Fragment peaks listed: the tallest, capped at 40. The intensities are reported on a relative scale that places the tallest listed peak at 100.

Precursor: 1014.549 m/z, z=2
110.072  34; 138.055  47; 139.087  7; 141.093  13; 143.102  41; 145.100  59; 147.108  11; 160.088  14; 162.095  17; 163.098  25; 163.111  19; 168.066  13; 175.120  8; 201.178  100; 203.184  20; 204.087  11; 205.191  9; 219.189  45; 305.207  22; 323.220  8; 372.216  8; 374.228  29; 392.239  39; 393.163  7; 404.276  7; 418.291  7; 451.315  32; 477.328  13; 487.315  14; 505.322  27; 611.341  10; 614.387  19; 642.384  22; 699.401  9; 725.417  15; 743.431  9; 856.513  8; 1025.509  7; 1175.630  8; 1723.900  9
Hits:
#1 [iTRAQ8plex]-SLHTLFGDELC[Carbamidomethyl]K[iTRAQ8plex]	99%
Mods: an iTRAQ 8-plex tag on the N-terminus, carbamidomethylation on C11 and an iTRAQ 8-plex tag on K12
Calculated monoisotopic mass: 2027.0971 Da
Explained intensity: 31%
Bond coverage: 9 of 11
Protein match: Albumin (ALB, P02769)
Organism: Bos taurus
Observed mass: 2027.083 Da
Stretches of unproven order: G7-D8, E9-L10
Peak annotations:
392.24,b1
110.07,H immonium
451.32,y1
505.32,b2
642.38,b3
614.39,a3
725.42,b4-H2O
487.32,b2-H2O
477.33,a2
611.34,y2
743.43,b4
1175.63,b8
856.51,b5
1025.51,y6

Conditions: The sample was prepared from Homo sapiens. Sample conditions: material: uterosacral ligament connective tissue. Proteins were proteolysed with trypsin. Recorded on Q Exactive.